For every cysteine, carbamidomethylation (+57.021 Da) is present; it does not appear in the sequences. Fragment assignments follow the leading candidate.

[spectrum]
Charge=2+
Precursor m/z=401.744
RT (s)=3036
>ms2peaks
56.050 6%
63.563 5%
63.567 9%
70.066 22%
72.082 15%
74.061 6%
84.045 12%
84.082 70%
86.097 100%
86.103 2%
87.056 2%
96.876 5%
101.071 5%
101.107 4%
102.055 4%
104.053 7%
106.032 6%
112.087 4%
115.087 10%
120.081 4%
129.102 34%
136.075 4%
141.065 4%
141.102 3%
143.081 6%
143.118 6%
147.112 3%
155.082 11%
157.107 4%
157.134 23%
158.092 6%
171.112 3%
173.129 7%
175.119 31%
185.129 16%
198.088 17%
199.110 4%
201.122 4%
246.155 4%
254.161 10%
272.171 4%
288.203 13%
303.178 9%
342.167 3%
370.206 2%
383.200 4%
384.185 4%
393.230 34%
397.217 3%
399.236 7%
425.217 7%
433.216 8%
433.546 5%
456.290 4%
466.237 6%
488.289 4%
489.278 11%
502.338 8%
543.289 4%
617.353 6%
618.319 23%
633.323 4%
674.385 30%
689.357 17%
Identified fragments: 175.12 y1+; 502.34 y4+; 617.35 y5+; 674.39 y6+; 157.11 y1-H2O+; 158.09 y1-NH3+; 199.11 b4-NH3++; 101.11 a1+; 393.23 parent-NH3++; 74.06 immonium T; 84.08 immonium K-NH3; 86.10 immonium L/I; 112.09 immonium R-NH3
Top hit: KGDLITR 95%
Molecular formula: C34H63N11O11
Calculated monoisotopic mass: 801.4709 Da
Bonds covered: 4 of 6
Measured neutral mass: 801.473 Da
Residues the ladder does not order: L4-T6

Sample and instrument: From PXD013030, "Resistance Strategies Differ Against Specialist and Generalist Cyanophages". The sample: organism: Synechococcus; treatment: cyanophage infection. Digestion: trypsin. Fragment spectra were generated by HCD and measured on Q Exactive.